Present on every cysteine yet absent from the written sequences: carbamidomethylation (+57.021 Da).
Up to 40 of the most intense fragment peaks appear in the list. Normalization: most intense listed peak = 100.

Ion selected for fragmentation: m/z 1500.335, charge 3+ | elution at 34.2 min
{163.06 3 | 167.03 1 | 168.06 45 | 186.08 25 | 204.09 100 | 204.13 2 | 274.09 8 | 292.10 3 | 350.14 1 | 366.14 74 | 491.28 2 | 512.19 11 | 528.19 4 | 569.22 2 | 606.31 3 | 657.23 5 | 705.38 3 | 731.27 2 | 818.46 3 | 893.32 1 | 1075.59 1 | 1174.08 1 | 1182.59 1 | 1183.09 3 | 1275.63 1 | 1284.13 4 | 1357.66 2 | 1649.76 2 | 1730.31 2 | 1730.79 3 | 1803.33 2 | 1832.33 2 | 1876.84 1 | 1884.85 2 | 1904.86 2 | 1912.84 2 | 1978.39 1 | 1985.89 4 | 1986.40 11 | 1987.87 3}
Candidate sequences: not identified

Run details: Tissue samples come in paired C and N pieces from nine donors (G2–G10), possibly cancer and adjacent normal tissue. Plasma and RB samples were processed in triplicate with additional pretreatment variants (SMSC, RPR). Cleaved with trypsin. Fragmentation method: HCD.